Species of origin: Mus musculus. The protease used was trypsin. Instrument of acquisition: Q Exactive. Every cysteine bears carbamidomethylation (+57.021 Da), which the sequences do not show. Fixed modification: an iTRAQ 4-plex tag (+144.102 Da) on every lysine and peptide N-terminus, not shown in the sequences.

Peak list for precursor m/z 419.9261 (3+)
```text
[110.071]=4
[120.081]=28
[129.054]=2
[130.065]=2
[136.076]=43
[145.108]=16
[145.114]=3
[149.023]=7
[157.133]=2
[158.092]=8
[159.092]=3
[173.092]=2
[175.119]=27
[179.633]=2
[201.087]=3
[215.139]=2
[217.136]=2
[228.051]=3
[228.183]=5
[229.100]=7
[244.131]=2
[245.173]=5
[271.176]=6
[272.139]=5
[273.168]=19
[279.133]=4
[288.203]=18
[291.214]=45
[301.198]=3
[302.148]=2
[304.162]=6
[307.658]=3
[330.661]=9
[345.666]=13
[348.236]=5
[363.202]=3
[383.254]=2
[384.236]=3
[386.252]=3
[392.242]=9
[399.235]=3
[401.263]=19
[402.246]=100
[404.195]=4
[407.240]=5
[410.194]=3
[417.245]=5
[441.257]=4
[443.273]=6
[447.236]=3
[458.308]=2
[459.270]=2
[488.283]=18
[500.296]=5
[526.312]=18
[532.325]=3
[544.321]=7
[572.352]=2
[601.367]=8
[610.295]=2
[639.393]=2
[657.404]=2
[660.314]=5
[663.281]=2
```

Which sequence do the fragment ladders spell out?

The 3+ precursor ion, m/z 419.9261, has neutral mass 1256.756 Da.

y ions: C-terminus first, starting mass water plus a proton (19.018):
y1 175.119: +156.101 = R
y2 288.203: +113.084 = L/I
y3 417.245: +129.042 = E
y4 488.283: +71.038 = A
y5 601.367: +113.084 = L/I
The gap from the last y ion to the whole peptide (MH+) is 656.40, which corresponds to a gap of unknown composition

The b ions, taken from the N-terminus, build up from a proton (1.007):
b1 273.168: +272.161 = Q with the terminal +144.10
b2 386.252: +113.084 = L/I
b3 443.273: +57.021 = G
b4 544.321: +101.048 = T
b5 657.404: +113.083 = L/I

The matched sequence, QIGTLLAELR, has a theoretical mass of 1256.757 Da. The masses do not tell L from I, so that choice is not read from the ladders.

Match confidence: 0.99
Annotated peaks:
175.12 → y1+
273.17 → b1+
526.31 → b4-H2O+
288.20 → y2+
488.28 → y4+
145.11 → whole tag
158.09 → y1-NH3+
601.37 → y5+
544.32 → b4+
271.18 → y2-NH3+
443.27 → b3+
417.25 → y3+
245.17 → a1+
386.25 → b2+
399.24 → y3-H2O+
639.39 → b5-H2O+
657.40 → b5+